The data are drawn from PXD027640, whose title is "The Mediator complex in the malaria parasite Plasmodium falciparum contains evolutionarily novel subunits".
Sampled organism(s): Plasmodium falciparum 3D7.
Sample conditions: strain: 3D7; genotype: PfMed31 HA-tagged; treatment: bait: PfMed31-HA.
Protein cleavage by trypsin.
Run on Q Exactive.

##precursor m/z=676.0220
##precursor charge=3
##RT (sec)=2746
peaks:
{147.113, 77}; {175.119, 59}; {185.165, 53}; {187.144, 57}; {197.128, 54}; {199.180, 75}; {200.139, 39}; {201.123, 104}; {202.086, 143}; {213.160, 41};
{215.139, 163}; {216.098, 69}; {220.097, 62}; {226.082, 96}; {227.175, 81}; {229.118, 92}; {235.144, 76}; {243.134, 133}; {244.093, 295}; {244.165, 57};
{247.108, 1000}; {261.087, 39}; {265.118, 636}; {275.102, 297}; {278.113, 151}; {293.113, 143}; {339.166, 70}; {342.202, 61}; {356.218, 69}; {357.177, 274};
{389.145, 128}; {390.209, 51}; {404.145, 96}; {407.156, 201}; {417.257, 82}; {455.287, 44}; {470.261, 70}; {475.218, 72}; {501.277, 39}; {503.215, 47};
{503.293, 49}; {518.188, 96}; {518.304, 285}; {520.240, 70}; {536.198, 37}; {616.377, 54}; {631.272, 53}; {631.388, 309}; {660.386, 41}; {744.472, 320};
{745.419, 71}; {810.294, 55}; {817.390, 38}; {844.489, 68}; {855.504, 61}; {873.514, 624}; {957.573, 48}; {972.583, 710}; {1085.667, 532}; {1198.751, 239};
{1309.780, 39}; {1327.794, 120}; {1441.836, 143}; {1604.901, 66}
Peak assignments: y1 147.11 | internal LV-CO 185.17 | internal LT-CO 187.14 | internal LT-H2O 197.13 | internal LL-CO 199.18 | internal VE-CO 201.12 | internal LV 213.16 | internal LT 215.14 | internal TN 216.10 | internal NE-H2O 226.08 | internal LL 227.18 | internal VE 229.12 | internal EL 243.13 | internal NE 244.09 | a2 265.12 | b2-H2O 275.10 | internal YN 278.11 | b2 293.11 | internal NEL-H2O 339.17 | internal LVE 342.20 | internal ELL 356.22 | internal NEL 357.18 | internal EYN-H2O 389.15 | b3-H2O 404.15 | internal EYN 407.16 | y3 417.26 | internal ELLV 455.29 | internal NELL 470.26 | y4-NH3 501.28 | y4 518.30 | internal YNEL 520.24 | internal EYNE 536.20 | y5 631.39 | y6 744.47 | b6-H2O 810.29 | y7-H2O 855.50 | y7 873.51 | y8 972.58 | y9 1085.67 | y10 1198.75 | y11-H2O 1309.78 | y11 1327.79 | y12 1441.84 | y13 1604.90
Possible identities:
1. EYEYNELLVELLTNRK, secure
Mods: none; Molecular formula: C91H144N22O30; Calculated monoisotopic mass: 2025.0419 Da; Precursor error: +1.1 ppm; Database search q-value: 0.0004; Taxon: Plasmodium falciparum; Neutral mass: 2025.044 Da; Stretches of unproven order: E1-Y2, N14-R15